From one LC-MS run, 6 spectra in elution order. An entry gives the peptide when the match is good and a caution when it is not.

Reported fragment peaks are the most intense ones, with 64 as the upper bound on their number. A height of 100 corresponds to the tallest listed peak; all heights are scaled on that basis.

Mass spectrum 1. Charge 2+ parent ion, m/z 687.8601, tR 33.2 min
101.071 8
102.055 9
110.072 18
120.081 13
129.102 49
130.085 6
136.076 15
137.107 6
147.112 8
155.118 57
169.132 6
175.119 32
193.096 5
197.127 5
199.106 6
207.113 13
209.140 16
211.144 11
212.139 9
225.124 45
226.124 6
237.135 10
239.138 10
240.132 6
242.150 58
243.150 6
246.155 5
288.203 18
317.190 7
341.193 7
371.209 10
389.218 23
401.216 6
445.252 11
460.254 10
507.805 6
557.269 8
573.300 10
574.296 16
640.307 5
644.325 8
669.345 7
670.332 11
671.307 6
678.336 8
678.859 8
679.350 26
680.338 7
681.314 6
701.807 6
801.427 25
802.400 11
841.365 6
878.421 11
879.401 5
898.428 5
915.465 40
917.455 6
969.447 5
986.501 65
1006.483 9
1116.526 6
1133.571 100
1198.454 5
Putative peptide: (+26)-SKFANLNEQAAR
Assignment confidence: 80%
Explained peaks:
ion	m/z
y1	175.119
y2	246.155
y3	317.190
y4	445.252
y8	915.465
y9	986.501
y10	1133.571
b2	242.150
b3	389.218
b4	460.254
b5	574.296
b7	801.427
b7++	401.216
y6-H2O	670.332
y6-NH3	671.307
b2-NH3	225.124
b3-H2O	371.209
b5-NH3	557.269
parent-H2O++	678.859
parent-NH3++	679.350
Q immonium	101.071
E immonium	102.055
F immonium	120.081

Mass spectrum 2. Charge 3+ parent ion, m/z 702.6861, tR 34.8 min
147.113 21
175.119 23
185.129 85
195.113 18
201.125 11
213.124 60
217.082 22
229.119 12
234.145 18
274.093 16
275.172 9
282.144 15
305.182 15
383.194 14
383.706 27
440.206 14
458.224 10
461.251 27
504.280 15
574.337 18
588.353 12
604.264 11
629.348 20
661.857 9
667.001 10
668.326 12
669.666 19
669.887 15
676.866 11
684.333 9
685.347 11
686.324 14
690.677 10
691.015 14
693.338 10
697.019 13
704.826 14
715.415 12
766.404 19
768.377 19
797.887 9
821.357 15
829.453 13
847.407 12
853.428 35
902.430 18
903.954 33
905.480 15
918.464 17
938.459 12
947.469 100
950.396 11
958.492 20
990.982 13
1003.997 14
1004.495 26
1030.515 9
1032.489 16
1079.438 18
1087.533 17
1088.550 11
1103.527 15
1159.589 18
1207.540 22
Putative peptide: (+26)-VSSTGLSLKKEEEEEEASK
Assignment confidence: 85%
Explained peaks:
ion	m/z
y1	147.113
y2	234.145
y3	305.182
y7	821.357
y8	950.396
y9	1079.438
y10	1207.540
y10++	604.264
y13++	768.377
y15++	853.428
y16++	903.954
y17++	947.469
y18++	990.982
b2	213.124
b5	458.224
y17-H2O++	938.459
b2-H2O	195.113
b3-H2O	282.144
b4-H2O	383.194
a2	185.129
internal-LS	201.125

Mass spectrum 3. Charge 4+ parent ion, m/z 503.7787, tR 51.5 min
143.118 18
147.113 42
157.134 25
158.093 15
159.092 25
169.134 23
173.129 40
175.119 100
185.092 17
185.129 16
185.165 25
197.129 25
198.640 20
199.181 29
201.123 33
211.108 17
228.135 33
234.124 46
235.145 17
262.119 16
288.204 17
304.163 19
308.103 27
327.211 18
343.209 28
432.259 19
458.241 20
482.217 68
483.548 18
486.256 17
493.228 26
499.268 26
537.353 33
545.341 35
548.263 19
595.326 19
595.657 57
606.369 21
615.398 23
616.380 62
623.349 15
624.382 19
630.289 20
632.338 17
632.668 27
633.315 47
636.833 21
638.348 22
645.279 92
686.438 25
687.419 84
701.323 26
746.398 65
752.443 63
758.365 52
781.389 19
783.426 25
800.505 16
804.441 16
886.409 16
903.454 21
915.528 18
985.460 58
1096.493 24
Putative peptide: VQVERDGLAEDLAALKQ(deam)R
Assignment confidence: 98%
Explained peaks:
ion	m/z
y1	175.119
y2	304.163
y3	432.259
y4	545.341
y5	616.380
y6	687.419
y7	800.505
y8	915.528
y16+++	595.657
y17+++	638.348
b2	228.135
y1-NH3	158.093
b2-NH3	211.108
b5-NH3	595.326
parent-H2O++++	499.268

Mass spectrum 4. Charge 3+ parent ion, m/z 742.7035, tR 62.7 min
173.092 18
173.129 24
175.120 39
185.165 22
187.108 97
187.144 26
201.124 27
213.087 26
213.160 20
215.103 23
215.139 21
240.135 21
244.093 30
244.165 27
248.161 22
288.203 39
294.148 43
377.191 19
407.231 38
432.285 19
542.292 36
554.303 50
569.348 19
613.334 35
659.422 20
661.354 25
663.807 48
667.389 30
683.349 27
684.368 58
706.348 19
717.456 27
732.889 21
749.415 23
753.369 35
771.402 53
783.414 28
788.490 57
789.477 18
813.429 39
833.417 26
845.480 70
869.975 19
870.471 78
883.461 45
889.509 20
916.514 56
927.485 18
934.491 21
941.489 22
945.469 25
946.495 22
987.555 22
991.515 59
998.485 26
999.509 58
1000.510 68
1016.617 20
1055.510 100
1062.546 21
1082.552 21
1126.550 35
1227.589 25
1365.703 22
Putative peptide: KN(deam)GQLAASVETAGDSELFLM(ox)K
Assignment confidence: 90%
Explained peaks:
ion	m/z
y2	294.148
y3	407.231
y4	554.303
y5	667.389
y7	883.461
y8	998.485
y9	1055.510
y10	1126.550
y11	1227.589
b5	542.292
b6	613.334
b7	684.368
b8	771.402
b9	870.471
b10	999.509
y8-CH4SO	934.491
y9-CH4SO	991.515
y10-CH4SO	1062.546
b11-H2O	1082.552
b14-NH3++	663.807
internal-AGD	244.093
b10 M+1	1000.510

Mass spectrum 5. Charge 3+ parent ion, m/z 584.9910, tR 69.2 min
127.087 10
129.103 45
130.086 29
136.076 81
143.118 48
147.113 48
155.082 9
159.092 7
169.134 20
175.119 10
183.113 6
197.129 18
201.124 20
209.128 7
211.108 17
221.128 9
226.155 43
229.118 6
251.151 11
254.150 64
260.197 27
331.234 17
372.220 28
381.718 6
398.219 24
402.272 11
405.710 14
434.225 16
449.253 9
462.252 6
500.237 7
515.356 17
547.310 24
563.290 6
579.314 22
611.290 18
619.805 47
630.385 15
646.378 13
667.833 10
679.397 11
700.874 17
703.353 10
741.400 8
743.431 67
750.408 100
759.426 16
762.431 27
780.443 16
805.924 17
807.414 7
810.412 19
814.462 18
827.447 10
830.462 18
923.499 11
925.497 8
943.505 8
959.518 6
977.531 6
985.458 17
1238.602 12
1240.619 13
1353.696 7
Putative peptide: (+26)-VQVERDGLAEDLAALK
Assignment confidence: 75%
Explained peaks:
ion	m/z
y1	147.113
y2	260.197
y3	331.234
y4	402.272
y5	515.356
y6	630.385
y7	759.426
y8	830.462
y13++	700.874
y14++	750.408
b2	254.150
b7	810.412
b7++	405.710
b8	923.499
b8++	462.252
b11	1238.602
b11++	619.805
y1-H2O	129.103
y1-NH3	130.086
y15-NH3++	805.924
b11-NH3++	611.290
b12-NH3++	667.833
b13-NH3++	703.353
a2	226.155
parent-NH3+++	579.314
internal-VE-CO	201.124
internal-VE-H2O	211.108
internal-VE	229.118

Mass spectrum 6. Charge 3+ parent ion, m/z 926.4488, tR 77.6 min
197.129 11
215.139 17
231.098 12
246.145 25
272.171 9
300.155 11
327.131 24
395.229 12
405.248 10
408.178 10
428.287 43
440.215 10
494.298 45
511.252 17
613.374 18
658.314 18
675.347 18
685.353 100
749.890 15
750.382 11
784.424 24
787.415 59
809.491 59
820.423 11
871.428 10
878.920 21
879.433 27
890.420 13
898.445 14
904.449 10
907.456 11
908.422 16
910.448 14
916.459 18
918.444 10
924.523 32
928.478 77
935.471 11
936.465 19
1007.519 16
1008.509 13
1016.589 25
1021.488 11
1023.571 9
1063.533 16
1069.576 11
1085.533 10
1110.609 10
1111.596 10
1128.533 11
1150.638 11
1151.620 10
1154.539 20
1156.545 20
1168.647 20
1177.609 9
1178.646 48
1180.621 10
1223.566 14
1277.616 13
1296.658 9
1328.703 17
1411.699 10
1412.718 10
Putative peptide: TEFTQGMILPTM(ox)N(deam)GESVDPVGQPALK
Assignment confidence: 85%
Explained peaks:
ion	m/z
y4	428.287
y6	613.374
y8	809.491
y8++	405.248
y9	924.523
y10	1023.571
y11	1110.609
y13	1296.658
y14	1411.699
y17++	878.920
y18++	935.471
b2	231.098
b8	908.422
b9	1021.488
b8-H2O	890.420

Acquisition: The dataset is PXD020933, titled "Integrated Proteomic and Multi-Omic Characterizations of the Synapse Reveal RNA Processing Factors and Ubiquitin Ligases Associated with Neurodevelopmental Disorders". Species listed for the study: Homo sapiens and Mus musculus. PSD fractionation (sucrose/Triton/deoxycholate) or antibody immunoprecipitation from cortex lysate; SDS-PAGE, gel slices trypsin-digested, peptides extracted, stage-tip desalting; nanoLC (EASY-nLC1200) on Q Exactive Plus Orbitrap. Sample conditions: strain: hiPSC-derived induced neurons; material: induced neurons; time: 3 weeks; extract: postsynaptic density fraction. Proteins were cut into peptides with trypsin. These are HCD spectra.